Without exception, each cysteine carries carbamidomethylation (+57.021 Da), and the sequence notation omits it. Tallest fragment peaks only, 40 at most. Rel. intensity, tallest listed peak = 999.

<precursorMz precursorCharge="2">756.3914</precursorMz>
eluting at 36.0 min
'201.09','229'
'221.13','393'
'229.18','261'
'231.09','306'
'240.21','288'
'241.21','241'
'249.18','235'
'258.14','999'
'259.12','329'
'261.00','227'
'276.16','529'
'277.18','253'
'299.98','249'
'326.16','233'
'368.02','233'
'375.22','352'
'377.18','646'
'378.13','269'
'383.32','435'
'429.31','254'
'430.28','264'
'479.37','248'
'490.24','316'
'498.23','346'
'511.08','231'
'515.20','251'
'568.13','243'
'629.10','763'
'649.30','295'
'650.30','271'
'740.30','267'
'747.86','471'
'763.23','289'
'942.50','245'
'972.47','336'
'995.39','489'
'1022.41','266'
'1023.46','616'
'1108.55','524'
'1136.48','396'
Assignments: 276.16: y(2), 377.18: y(3), 490.24: y(4), 249.18: b(2), 378.13: b(3), 649.30: b(5), 430.28: b(7) 2+, 1022.41: b(8), 258.14: y(2)-H2O, 231.09: b(2)-H2O, 221.13: a(2), 568.13: y(9) 2+ or b(9) 2+
Possible sequences:
1. FTEDRLPYLTEK (secure, 99%)
Chemical formula: C69H106N16O22 | Calculated monoisotopic mass: 1510.7668 Da | Matched intensity: 34% | Bonds covered: 7 of 11 | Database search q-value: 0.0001 | Source protein: HTH-type transcriptional regulator KipR (kipR, P42968) | Taxon: Bacillus subtilis | Order not shown by the fragments: F1-T2, D4-R5, L6-P7, E11-K12

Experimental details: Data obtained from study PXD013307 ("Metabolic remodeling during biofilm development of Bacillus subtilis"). Source species: Bacillus subtilis subsp. subtilis NCIB 3610 = ATCC 6051 = DSM 10. Sample details: strain: NCIB 3610; material: pellicle biofilm cells; time: 32 h. The enzyme used for digestion was trypsin. Note that fragmentation was by HCD. Low-resolution MS/MS; allow 0.5 m/z on fragment masses.